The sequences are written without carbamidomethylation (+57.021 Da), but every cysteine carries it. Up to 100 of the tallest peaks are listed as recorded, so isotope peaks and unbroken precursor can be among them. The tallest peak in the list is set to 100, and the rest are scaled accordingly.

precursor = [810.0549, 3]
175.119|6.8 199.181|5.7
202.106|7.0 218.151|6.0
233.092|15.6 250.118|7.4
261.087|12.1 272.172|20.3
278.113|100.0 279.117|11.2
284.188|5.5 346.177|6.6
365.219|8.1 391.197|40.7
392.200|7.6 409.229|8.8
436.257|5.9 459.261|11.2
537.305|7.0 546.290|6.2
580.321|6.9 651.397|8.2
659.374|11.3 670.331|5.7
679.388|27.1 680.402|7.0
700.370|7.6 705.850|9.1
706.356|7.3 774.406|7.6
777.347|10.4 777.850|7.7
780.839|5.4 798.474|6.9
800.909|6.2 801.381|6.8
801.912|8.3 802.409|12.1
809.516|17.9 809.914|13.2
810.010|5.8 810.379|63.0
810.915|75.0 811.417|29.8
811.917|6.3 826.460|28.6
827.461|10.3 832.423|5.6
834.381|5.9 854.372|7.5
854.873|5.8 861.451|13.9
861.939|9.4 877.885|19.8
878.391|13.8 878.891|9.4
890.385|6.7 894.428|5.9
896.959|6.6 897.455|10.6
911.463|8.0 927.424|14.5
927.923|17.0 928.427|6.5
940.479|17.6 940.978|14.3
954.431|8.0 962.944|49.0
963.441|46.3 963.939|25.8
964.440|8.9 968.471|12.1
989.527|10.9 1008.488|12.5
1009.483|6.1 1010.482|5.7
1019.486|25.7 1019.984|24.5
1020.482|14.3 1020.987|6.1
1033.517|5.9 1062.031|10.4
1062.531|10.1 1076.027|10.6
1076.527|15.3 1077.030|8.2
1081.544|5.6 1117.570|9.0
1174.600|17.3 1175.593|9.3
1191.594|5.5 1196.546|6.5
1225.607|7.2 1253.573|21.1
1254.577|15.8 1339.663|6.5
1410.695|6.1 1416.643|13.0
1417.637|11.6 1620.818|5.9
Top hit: YNLIAVSNHYGGMGGGHYTAFAK
Assignment confidence: 0.99
Alternatives: none close
Monoisotopic mass: 2427.1430 Da; Explained intensity: 48%; Backbone bonds with an ion: 16 of 22; Organism: Mus musculus; Neutral mass: 2427.143 Da; Order not shown by the fragments: Y1-N2, G12-M13, G14-H17, A22-K23
Peak assignments:
218.151  y2
365.219  y3
436.257  y4
537.305  y5
700.370  y6
1008.488  y10
1196.546  y12
1253.573  y13
1416.643  y14
777.347  y15²⁺
834.381  y16²⁺
877.885  y17²⁺
927.424  y18²⁺
962.944  y19²⁺
1019.486  y20²⁺
1076.027  y21²⁺
278.113  b2
391.197  b3
954.431  y19-NH3²⁺
261.087  b2-NH3
250.118  a2
279.117  b2 iso1
392.200  b3 iso1
777.850  y15²⁺ iso1
878.391  y17²⁺ iso1
878.891  y17²⁺ iso2
927.923  y18²⁺ iso1
928.427  y18²⁺ iso2
963.441  y19²⁺ iso1
963.939  y19²⁺ iso2
964.440  y19²⁺ iso3
1009.483  y10 iso1
1010.482  y10 iso2
1019.984  y20²⁺ iso1
1020.482  y20²⁺ iso2
1020.987  y20²⁺ iso3
1076.527  y21²⁺ iso1
1077.030  y21²⁺ iso2
1254.577  y13 iso1
1417.637  y14 iso1

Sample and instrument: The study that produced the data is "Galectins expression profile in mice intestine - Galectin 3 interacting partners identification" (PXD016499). The sample derives from Mus musculus. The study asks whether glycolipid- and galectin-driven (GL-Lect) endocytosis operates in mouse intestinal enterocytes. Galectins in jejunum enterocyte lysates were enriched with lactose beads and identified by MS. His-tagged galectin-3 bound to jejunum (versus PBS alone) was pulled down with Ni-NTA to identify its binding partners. Recorded for this sample: strain: C57BL/6; material: jejunum enterocytes. Proteins were subjected to digestion with trypsin. Fragmentation type: HCD.